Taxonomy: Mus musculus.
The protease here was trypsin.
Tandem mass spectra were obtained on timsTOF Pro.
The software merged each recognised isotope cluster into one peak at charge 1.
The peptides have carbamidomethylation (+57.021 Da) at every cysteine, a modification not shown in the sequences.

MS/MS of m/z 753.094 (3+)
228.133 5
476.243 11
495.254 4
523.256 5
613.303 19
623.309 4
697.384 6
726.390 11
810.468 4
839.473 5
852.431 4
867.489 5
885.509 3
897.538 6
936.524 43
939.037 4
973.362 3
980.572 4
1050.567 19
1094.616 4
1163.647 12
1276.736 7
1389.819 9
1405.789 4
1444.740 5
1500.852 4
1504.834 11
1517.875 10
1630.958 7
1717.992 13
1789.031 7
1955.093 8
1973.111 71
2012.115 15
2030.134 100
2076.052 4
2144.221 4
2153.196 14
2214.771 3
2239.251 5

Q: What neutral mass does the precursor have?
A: That works out to 2256.260 Da: (m/z − 1.00728) × 3.

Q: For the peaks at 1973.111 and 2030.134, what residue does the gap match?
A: The gap equals 57.023 and corresponds to glycine (G), which has a residue mass of 57.021.

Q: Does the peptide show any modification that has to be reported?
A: No.

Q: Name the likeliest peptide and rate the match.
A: NLGPSASLQLLLNPLLHGGASGK
Certainty: secure

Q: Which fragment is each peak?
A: 2030.134: y21; 1973.111: y20; 936.524: y10; 1050.567: y11; 613.303: y7; 2012.115: y21-18; 1717.992: y17; 1163.647: y12; 476.243: y6; 726.390: y8; 1517.875: y15; 1389.819: y14; 1955.093: y20-18; 1789.031: y18; 1630.958: y16; 1276.736: y13; 839.473: y9; 228.133: b2; 1500.852: y15-17; 1094.616: b11

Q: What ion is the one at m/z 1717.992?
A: The ion observed at m/z 1717.992 is y17. It represents the last 17 residues (SLQLLLNPLLHGGASGK), charge 1+.

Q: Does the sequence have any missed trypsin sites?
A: The peptide contains none.

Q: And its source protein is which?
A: Ribonucleoprotein PTB-binding 1 (Raver1, Q9CW46), residues 336 to 358 (shared; other genes: 1).